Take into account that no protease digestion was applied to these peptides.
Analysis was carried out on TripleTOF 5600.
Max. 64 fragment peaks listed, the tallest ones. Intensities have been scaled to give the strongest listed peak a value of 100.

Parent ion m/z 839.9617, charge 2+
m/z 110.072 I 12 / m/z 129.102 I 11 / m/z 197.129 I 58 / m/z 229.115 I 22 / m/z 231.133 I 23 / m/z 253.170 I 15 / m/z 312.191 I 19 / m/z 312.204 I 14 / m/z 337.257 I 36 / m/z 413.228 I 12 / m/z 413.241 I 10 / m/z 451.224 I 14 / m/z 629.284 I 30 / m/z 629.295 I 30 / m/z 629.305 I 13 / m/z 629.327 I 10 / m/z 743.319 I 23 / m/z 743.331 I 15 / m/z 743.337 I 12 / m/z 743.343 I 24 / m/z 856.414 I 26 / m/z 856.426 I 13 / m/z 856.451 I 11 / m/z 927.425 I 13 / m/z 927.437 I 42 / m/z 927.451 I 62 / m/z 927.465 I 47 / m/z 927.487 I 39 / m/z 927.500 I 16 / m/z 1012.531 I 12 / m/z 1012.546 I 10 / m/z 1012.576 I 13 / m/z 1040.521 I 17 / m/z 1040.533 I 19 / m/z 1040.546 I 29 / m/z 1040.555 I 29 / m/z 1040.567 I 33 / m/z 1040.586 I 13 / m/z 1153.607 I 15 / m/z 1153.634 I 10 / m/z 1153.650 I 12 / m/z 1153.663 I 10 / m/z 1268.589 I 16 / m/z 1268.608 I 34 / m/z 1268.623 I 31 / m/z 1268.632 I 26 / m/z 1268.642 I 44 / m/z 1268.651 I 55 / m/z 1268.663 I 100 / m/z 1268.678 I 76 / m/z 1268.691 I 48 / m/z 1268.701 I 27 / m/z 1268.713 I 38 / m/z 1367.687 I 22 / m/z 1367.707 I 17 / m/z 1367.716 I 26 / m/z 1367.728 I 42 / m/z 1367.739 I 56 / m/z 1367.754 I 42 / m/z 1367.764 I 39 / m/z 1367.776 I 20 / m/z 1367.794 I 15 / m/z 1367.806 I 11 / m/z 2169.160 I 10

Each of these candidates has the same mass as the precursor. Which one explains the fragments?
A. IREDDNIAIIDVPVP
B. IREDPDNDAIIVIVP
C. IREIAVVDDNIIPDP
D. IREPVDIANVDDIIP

A fits best. Matched ions (b and y): 8 for A, 0 for B, 0 for C and 1 for D.

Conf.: 0.99
Ion assignments: y3 312.191 | b5 629.284 | b6 743.331 | b7 856.414 | b8 927.451 | b9 1040.533 | b11 1268.651 | b12 1367.716 | y2-H2O 197.129 | a9 1012.546